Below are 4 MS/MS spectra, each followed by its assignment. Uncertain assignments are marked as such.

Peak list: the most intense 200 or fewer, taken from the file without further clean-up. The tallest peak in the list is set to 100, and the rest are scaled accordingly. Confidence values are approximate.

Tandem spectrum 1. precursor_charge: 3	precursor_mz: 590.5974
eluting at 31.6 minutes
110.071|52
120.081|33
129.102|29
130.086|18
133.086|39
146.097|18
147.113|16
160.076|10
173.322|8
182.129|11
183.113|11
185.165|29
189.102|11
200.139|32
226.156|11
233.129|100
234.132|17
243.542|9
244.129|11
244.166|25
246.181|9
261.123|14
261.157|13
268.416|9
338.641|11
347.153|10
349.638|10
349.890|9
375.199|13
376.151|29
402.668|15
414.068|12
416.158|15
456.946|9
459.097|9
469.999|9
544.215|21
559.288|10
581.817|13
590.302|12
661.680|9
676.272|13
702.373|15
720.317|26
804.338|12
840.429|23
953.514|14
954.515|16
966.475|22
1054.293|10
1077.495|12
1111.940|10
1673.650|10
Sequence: [Delta:H(2)C(2)]-SFDYHQFVDETNNK
Probability: 90%
Precursor mass error: +0.6 ppm; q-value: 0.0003; Measured neutral mass: 1768.770 Da
Peak labels: 147.11: y1; 261.16: y2; 375.20: y3; 720.32: y6; 261.12: b2; 376.15: b3; 676.27: b5; 338.64: b5++; 804.34: b6; 402.67: b6++; 129.10: y1-H2O; 130.09: y1-NH3; 244.13: y2-NH3; 1077.50: y9-NH3; 233.13: a2; 416.16: int(DYH); 544.22: int(DYHQ); 110.07: immonium H; 120.08: immonium F; 234.13: a2 13C

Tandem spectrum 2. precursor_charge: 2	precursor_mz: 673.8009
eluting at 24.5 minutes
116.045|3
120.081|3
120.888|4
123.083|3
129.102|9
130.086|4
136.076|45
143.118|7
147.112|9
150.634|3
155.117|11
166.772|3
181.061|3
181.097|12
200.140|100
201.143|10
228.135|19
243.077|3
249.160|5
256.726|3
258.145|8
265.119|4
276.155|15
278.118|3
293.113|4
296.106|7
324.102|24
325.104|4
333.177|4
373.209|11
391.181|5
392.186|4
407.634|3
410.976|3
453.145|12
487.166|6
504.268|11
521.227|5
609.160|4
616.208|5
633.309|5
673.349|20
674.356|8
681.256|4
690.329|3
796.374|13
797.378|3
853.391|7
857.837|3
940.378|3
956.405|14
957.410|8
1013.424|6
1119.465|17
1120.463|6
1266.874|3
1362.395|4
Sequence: [Carbamidomethyl]-GLYC[Carbamidomethyl]YELDEK
Probability: 75%
Lower-ranked matches: another sequence or form (prob. 25%)
Measured neutral mass: 1345.587 Da
Peak labels: 147.11: y1; 276.16: y2; 391.18: y3; 504.27: y4; 633.31: y5; 796.37: y6; 1119.47: y8; 228.14: b2; 956.41: b7; 129.10: y1-H2O; 130.09: y1-NH3; 258.15: y2-H2O; 200.14: a2; 265.12: int(YE-CO); 293.11: int(YE); 296.11: int(YC[Carbamidomethyl]-CO); 324.10: int(YC[Carbamidomethyl]); 453.15: int(C[Carbamidomethyl]YE); 487.17: int(YC[Carbamidomethyl]Y); 521.23: int(YELD); 616.21: int(YC[Carbamidomethyl]YE); 136.08: immonium Y; 201.14: a2 13C; 325.10: int(YC[Carbamidomethyl]) 13C; 797.38: y6 13C; 957.41: b7 13C; 1120.46: y8 13C

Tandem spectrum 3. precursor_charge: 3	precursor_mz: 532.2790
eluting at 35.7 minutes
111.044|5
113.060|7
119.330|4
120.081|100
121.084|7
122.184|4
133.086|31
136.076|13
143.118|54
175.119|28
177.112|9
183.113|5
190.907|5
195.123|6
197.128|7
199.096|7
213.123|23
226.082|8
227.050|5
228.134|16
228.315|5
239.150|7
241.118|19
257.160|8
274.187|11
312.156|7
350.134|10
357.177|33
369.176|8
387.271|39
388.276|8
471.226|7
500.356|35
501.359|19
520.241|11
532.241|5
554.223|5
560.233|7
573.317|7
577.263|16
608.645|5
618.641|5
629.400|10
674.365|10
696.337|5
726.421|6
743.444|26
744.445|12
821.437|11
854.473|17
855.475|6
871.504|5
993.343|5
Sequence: [Carbamidomethyl]-LGEYGFQNELIVR
Probability: 75%
Lower-ranked matches: another sequence or form (prob. 25%)
Measured neutral mass: 1593.815 Da
Peak labels: 175.12: y1; 274.19: y2; 387.27: y3; 500.36: y4; 629.40: y5; 743.44: y6; 871.50: y7; 228.13: b2; 357.18: b3; 520.24: b4; 577.26: b5; 257.16: y2-NH3; 726.42: y6-NH3; 854.47: y7-NH3; 143.12: a1; 350.13: int(GEY); 120.08: immonium F; 136.08: immonium Y; 121.08: immonium F 13C; 388.28: y3 13C; 501.36: y4 13C; 744.45: y6 13C; 855.48: y7-NH3 13C

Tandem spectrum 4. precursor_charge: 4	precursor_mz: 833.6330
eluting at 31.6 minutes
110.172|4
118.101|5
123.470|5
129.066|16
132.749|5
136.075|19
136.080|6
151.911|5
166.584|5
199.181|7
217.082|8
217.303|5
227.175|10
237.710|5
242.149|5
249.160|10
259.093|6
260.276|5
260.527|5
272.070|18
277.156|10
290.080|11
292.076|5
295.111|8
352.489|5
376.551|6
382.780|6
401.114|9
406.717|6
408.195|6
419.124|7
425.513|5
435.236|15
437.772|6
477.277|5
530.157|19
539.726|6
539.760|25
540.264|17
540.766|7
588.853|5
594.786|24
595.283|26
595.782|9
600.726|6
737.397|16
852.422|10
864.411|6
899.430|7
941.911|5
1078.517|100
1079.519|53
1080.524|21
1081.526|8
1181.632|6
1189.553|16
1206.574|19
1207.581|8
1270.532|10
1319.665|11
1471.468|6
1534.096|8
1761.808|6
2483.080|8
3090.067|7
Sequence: EC[Carbamidomethyl]EEIIRN[Deamidated]GGETSEMYLIQPEDSSKPYR
Probability: 90%
Chemical formula: C140H219N37O53S2; Precursor mass error: +0.3 ppm; Measured neutral mass: 3330.503 Da
Peak labels: 435.24: y3; 737.40: y6; 852.42: y7; 1078.52: y9; 539.76: y9++; 1206.57: y10; 1319.67: y11; 290.08: b2; 419.12: b3; 1189.55: y10-NH3; 594.79: y10-H2O++; 595.28: y10-NH3++; 272.07: b2-H2O; 401.11: b3-H2O; 530.16: b4-H2O; 1270.53: b11-H2O; 199.18: int(II-CO); 217.08: int(SE); 227.18: int(II); 242.15: int(IQ); 249.16: int(YL-CO); 259.09: int(EE); 277.16: int(YL); 295.11: int(MY); 408.20: int(MYL); 136.08: immonium Y; 540.26: y9++ 13C; 540.77: y9++ 13C2; 595.78: y10-NH3++ 13C; 1079.52: y9 13C; 1080.52: y9 13C2; 1081.53: y9 13C3; 1207.58: y10 13C

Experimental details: Proteolytic enzyme: trypsin. Instrument | Q Exactive.